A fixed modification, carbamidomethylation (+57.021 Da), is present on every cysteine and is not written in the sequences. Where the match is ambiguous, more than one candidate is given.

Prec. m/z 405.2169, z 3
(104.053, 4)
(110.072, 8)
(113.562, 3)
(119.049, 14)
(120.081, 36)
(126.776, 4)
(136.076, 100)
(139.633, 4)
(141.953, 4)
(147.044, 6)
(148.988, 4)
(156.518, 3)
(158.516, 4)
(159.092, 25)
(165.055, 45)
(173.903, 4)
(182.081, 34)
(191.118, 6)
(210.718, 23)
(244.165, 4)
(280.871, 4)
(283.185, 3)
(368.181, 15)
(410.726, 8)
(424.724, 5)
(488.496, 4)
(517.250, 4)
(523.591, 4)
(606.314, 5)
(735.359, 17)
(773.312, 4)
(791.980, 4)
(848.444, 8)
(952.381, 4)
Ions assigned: 182.081 -> y1 | 606.314 -> b5 | 735.359 -> b6 | 368.181 -> b6(2+) | 848.444 -> b7 | 424.724 -> b7(2+) | 191.118 -> a2 | 517.250 -> int IHHE | 110.072 -> immonium H | 120.081 -> immonium F | 136.076 -> immonium Y
Peptide: AFIHHELLAY
Estimated confidence: likely, 70%
Other contenders: anything else, long shot, 30%
Precursor neutral mass: 1212.629 Da

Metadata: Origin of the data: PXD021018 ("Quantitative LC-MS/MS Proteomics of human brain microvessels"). In terms of species, the sample is from Homo sapiens. The proteins were cleaved with trypsin. Spectra were recorded on Q Exactive HF using HCD fragmentation.